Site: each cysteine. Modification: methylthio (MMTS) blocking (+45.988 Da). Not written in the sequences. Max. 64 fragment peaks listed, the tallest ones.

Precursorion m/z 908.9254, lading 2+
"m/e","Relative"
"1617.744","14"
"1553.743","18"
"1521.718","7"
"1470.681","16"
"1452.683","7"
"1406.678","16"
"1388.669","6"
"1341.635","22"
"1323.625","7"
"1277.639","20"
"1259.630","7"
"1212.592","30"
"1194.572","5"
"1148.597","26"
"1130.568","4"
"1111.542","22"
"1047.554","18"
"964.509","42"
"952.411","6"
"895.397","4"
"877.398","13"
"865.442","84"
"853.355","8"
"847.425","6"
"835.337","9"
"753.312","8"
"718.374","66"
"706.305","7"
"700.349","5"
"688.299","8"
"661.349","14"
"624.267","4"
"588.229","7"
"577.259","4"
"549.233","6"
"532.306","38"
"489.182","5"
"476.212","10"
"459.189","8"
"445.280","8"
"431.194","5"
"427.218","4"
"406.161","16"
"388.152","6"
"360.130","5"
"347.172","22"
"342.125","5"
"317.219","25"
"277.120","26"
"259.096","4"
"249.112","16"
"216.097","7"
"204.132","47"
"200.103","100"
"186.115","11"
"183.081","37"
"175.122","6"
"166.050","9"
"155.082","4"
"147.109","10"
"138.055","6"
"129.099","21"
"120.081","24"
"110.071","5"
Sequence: AQFEETM[Oxidation]VFGESQIGK, 99%
Monoisotopic mass: 1815.8349 Da; Matched intensity: 78%; Bond coverage: 13 of 15; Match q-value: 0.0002; Precursor neutral mass: 1815.836 Da
Marked peaks: 120.08 immonium F; 200.10 b2; 204.13 y2; 216.10 internal SQ; 277.12 internal FE; 317.22 y3; 347.17 b3; 388.15 internal FEE-H2O; 406.16 internal FEE; 445.28 y4; 459.19 b4-NH3; 476.21 b4; 532.31 y5; 588.23 b5-NH3; 661.35 y6; 688.30 b6-H2O; 706.31 b6; 718.37 y7; 835.34 b7-H2O; 847.43 y8-H2O; 865.44 y8; 952.41 b8; 964.51 y9; 1047.55 y10-CH4SO; 1111.54 y10; 1148.60 y11-CH4SO; 1194.57 y11-H2O; 1212.59 y11; 1277.64 y12-CH4SO; 1323.63 y12-H2O; 1341.64 y12; 1406.68 y13-CH4SO; 1452.68 y13-H2O; 1470.68 y13; 1553.74 y14-CH4SO; 1617.74 y14

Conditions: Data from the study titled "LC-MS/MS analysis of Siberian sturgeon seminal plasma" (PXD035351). Origin (species): Acipenser baerii. Recorded for this sample: material: seminal plasma; treatment: LH-RH injection. Proteins were digested with trypsin. Instrument used: Orbitrap Exploris 480.